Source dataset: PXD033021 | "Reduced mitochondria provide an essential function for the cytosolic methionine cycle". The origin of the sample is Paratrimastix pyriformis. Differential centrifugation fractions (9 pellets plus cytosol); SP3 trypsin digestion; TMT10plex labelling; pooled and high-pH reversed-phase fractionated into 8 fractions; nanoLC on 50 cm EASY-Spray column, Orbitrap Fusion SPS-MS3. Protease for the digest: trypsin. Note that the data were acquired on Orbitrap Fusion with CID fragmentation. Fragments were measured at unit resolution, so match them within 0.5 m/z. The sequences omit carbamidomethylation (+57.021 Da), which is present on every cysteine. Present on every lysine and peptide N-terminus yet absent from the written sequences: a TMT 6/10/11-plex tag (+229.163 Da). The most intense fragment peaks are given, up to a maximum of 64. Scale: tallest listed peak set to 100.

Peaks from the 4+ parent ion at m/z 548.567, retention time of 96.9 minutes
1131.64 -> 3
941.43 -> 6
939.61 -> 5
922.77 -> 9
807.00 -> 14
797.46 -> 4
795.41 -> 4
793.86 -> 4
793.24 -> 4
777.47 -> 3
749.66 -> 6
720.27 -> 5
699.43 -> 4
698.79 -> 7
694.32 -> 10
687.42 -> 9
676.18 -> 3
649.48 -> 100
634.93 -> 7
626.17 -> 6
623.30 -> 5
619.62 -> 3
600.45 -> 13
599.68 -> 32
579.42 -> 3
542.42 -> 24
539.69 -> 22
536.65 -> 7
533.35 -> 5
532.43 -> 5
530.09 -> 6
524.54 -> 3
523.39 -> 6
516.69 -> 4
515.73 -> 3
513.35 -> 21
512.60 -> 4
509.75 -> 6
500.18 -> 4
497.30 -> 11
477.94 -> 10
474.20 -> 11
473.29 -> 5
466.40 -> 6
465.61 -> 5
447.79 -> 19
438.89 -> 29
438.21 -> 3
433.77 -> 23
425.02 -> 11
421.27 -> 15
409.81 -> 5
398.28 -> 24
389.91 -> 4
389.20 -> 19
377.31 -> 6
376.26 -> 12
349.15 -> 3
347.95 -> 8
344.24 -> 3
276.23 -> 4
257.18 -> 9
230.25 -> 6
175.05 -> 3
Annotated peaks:
y1: 376.26
b5^2: 398.28
y5^2: 421.27
a2: 438.21
b6^2: 447.79
y2: 473.29
y6^2: 477.94
b7^2: 497.30
y7^2: 542.42
b3: 579.42
y8^2: 599.68
b9^2: 619.62
y9^2: 649.48
b4: 694.32
y11^2: 749.66
b5-18: 777.47
b5: 795.41
y12^2: 807.00
First choice: HVLDTVVDELPRDPK
Match confidence: very strong, 99%
Mods: only the fixed ones
Molecular formula: C92[13C]8H165N23[15N]2O29
Monoisotopic mass: 2190.2414 Da
Intensity explained: 46%
Bond coverage: 10 of 14
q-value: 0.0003
Precursor neutral mass: 2190.239 Da
Residues whose order the peaks leave open: H1-L3, P11-D13